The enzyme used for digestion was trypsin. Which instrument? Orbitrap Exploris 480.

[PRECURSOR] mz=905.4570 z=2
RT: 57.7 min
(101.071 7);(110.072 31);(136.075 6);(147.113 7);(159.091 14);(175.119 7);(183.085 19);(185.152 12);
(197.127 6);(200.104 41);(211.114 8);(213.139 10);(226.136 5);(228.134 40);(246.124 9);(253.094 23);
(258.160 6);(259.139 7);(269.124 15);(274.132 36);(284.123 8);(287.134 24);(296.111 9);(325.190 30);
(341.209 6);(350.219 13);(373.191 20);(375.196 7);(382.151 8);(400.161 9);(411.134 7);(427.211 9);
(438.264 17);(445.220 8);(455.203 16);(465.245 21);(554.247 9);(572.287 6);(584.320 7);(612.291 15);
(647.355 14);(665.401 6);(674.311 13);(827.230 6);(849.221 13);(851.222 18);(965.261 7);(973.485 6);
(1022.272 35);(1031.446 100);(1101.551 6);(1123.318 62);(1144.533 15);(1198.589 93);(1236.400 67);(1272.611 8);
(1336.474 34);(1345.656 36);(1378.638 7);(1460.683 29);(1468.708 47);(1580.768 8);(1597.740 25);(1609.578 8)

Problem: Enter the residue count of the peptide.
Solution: The peptide has 14 residues.

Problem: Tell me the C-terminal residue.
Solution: R (arginine).

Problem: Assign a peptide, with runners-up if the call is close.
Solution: VIHDFPQYYPFEVR
Est. probability: 90%

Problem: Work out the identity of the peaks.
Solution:
y(1) 175.119
y(5) 647.355
y(7) 973.485
y(9) 1198.589
y(10) 1345.656
y(11) 1460.683
y(12) 1597.740
b(3) 350.219
b(4) 465.245
int HDF 400.161
immonium Q 101.071
immonium H 110.072
immonium Y 136.075

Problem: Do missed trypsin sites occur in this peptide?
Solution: There are none.

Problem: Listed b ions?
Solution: b3 and b4.

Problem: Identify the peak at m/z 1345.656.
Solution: For m/z 1345.656, the assignment is y(10): the last 10 residues (FPQYYPFEVR), charge 1+.